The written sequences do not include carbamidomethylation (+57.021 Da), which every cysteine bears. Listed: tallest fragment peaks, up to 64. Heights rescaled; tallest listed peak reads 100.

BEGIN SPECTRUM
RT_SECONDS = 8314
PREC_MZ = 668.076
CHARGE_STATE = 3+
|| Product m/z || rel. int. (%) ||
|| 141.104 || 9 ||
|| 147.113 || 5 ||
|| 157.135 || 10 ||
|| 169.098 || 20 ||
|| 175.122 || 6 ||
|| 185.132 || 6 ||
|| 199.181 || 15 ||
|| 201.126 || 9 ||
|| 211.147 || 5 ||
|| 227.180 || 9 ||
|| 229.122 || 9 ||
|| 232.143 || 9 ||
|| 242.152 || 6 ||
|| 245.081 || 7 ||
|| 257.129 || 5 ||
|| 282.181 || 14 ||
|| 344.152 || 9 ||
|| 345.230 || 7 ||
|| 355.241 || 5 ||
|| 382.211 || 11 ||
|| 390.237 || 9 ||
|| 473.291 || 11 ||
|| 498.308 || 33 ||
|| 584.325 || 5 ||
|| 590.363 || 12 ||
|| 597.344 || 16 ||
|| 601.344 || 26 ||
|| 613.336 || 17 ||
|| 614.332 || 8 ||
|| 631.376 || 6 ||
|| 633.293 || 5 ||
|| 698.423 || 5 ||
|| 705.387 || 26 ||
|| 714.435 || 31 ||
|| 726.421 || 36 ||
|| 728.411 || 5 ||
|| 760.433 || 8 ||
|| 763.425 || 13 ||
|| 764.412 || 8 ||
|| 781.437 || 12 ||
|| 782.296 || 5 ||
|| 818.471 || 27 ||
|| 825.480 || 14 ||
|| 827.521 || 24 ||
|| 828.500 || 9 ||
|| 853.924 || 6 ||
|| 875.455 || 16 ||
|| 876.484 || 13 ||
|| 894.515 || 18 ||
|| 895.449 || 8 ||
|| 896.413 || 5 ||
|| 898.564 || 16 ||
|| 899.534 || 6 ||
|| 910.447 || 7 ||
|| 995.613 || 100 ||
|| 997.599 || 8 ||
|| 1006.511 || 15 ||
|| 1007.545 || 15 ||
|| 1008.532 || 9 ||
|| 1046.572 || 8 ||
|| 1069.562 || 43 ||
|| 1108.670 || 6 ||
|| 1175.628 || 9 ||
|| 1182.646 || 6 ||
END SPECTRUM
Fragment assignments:
m/z 175.122: y1
m/z 232.143: y2
m/z 345.230: y3
m/z 473.291: y4
m/z 601.344: y5
m/z 714.435: y6
m/z 827.521: y7
m/z 898.564: y8
m/z 995.613: y9
m/z 498.308: y9^2
m/z 227.180: b2
m/z 355.241: b3
m/z 597.344: b5
m/z 781.437: b7
m/z 894.515: b8
m/z 584.325: y5-17
m/z 763.425: b7-18
m/z 764.412: b7-17
m/z 199.181: a2
Candidates:
1. IIQQNPSLLPALLQQIGR: 0.99
Modified residues: none; Chemical formula: C90H156N26O25; Backbone bonds with an ion: 14 of 17; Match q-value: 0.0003; Observed mass: 2001.206 Da; Termini: one end was not made by the enzyme; Order taken from the database: Q4-N5, P6-S7

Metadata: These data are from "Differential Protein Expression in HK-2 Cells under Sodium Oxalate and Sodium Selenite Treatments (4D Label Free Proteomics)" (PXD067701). Source organism: Homo sapiens. Recorded for this sample: strain: HK-2; material: cells. The peptides result from digestion with trypsin. Measured on Q Exactive (HCD).